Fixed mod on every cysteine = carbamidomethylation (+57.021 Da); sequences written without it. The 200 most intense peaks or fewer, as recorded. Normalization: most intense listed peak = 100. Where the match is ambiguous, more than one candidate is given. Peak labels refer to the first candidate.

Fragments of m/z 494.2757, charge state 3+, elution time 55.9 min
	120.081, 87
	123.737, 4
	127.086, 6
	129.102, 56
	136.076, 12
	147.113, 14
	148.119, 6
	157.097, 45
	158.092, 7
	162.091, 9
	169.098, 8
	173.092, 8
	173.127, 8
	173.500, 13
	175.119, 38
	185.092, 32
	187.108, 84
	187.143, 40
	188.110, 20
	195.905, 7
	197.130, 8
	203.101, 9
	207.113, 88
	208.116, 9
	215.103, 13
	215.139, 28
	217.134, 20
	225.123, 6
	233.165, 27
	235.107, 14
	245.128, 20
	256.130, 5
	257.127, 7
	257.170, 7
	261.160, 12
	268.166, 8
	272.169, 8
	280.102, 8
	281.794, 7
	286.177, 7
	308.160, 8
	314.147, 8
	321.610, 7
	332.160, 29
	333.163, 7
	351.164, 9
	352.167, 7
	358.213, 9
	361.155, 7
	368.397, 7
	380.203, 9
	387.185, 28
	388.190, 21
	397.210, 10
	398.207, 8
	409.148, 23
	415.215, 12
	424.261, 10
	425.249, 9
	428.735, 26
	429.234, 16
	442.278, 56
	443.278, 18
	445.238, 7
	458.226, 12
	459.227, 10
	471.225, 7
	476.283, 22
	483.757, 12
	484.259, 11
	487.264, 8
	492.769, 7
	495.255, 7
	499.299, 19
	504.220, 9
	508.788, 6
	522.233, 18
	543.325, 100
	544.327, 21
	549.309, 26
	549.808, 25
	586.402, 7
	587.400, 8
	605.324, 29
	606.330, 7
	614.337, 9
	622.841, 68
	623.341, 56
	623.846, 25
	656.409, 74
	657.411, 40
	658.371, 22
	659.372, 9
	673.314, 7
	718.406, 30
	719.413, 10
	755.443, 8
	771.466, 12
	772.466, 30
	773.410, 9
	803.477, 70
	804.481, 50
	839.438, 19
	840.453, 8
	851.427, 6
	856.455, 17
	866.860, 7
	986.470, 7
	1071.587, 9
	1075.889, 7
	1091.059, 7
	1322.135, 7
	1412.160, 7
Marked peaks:
- 175.119: y1+
- 718.406: y6+
- 605.324: y5+
- 409.148: b3+
- 476.283: y4+
- 658.371: y11++
- 522.233: b4+
- 719.413: y6+ iso1
- 504.220: b4-H2O+
- 358.213: y3-NH3+
- 280.102: b2+
- 606.330: y5+ iso1
- 158.092: y1-NH3+
Leading candidate: [Formyl]-HNEIIKLETSIR (about even, 40%)

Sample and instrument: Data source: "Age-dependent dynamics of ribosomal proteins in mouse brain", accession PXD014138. Taxonomy: Mus musculus. Sample details: strain: CD-1 IGS. Proteins were digested with trypsin. Tandem mass spectra were obtained on Orbitrap Fusion.